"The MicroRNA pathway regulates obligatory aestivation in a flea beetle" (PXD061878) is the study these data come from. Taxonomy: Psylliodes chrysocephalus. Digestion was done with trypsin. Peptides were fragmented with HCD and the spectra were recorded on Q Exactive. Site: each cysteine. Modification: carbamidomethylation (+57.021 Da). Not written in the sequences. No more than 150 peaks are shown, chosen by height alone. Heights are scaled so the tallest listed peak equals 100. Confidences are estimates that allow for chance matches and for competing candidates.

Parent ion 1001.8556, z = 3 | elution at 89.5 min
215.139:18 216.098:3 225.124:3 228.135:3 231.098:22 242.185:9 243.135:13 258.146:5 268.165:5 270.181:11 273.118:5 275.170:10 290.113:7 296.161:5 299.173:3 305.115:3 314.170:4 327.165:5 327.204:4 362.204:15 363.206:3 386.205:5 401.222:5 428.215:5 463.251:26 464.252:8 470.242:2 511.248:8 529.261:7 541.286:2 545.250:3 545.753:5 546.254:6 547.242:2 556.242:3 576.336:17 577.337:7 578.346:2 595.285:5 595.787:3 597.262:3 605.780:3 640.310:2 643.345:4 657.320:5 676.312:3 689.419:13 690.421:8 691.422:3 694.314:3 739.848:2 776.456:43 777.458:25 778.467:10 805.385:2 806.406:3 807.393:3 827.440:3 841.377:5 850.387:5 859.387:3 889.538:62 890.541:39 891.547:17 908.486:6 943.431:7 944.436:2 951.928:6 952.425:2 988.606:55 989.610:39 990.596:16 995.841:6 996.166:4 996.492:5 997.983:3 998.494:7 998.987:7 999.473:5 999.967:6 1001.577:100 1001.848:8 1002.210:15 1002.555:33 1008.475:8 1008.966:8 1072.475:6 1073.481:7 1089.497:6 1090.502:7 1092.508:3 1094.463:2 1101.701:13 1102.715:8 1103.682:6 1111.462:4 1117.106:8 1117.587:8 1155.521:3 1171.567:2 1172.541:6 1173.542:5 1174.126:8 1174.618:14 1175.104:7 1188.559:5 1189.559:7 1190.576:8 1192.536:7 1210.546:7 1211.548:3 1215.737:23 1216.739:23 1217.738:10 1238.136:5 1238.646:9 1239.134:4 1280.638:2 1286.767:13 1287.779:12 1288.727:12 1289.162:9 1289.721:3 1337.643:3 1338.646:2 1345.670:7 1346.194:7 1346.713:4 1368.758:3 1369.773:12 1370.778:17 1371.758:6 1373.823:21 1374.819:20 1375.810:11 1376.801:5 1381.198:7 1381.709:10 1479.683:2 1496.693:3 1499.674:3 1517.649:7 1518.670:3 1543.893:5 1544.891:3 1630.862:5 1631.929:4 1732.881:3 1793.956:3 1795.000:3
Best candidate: no reliable match
Neutral mass: 3002.545 Da